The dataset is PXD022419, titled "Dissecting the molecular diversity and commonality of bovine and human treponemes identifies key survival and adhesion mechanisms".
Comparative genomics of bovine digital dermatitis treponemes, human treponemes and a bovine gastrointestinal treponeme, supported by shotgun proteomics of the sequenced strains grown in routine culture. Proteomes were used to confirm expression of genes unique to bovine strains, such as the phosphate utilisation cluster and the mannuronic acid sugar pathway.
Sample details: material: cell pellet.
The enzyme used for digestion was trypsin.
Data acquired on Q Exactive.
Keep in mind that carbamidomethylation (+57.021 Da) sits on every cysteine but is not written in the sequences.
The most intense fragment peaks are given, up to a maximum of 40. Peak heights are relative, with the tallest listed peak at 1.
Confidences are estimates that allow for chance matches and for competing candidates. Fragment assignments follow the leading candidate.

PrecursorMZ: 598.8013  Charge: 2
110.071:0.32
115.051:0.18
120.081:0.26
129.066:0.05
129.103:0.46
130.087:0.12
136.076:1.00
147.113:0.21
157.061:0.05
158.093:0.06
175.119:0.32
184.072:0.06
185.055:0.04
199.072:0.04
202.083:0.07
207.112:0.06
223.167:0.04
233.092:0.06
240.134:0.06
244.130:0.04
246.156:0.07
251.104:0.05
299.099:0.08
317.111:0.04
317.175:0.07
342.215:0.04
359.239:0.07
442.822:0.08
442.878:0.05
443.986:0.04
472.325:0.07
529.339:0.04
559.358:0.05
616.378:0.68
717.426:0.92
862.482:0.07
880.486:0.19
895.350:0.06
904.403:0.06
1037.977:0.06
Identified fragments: b2 115.051 | imm(Y) 136.076 | y1-NH3 158.093 | y1 175.119 | b3-H2O 184.072 | b3 202.083 | y2 246.156 | b4-H2O 299.099 | b4 317.111 | y3-NH3 342.215 | y3 359.239 | y4 472.325 | y5 559.358 | y6 616.378 | y7 717.426 | y8-H2O 862.482 | y8 880.486
Ranked matches: {"GGSDYTGSILAR": "99%"}
Modifications: none; Molecular formula: C50H81N15O19; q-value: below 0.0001; From protein: Homoserine O-acetyltransferase (metA, A0AAE6M6I3)